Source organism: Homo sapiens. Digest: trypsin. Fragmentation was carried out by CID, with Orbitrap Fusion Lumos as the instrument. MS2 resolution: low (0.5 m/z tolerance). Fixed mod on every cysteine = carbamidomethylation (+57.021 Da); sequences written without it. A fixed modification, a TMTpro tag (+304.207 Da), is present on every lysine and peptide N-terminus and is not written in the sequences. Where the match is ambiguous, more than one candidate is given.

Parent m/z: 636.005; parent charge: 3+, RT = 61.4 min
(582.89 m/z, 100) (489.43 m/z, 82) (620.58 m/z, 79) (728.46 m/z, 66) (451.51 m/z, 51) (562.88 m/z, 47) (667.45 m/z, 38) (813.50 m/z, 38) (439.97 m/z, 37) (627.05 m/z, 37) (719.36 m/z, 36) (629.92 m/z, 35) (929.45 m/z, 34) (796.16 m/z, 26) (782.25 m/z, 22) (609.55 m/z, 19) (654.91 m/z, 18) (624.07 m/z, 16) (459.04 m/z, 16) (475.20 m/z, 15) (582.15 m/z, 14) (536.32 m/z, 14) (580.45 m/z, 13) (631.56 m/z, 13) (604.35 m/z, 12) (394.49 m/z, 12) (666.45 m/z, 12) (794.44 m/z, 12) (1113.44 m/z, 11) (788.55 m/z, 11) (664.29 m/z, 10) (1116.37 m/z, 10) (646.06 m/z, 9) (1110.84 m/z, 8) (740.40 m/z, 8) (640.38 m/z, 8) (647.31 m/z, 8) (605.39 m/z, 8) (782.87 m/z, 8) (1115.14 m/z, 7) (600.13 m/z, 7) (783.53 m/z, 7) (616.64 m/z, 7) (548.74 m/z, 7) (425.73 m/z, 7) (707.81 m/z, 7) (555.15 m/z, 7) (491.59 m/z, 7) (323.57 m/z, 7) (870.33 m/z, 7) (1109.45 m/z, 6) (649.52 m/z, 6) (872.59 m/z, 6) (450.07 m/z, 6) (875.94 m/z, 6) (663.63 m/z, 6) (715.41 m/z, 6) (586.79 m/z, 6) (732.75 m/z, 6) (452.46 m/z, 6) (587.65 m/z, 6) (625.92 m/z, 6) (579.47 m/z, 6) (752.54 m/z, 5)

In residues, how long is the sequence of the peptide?
Its length is 10 residues.

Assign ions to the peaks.
b4(2+): 439.97
y1: 451.51
y1 M+1: 452.46
b5(2+): 489.43
b6(2+): 562.88
y2: 580.45
b7(2+): 620.58
y3-H2O: 649.52
b8-H2O(2+): 654.91
b8(2+): 664.29
y3: 667.45
b3: 715.41
b9-H2O(2+): 719.36
b9(2+): 728.46
y4: 782.25
y5: 929.45

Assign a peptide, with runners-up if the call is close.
{"HLCYVFDSEK": "99%"}

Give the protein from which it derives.
PTB domain-containing engulfment adapter protein 1 (GULP1, Q9UBP9), residues 123 to 132.

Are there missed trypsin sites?
None present.

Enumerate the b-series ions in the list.
b3, b4, b5, b6, b7, b8 and b9.

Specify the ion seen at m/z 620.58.
The ion b7(2+) gives the peak at m/z 620.58; it corresponds to the first 7 residues (HLCYVFD), charge 2+.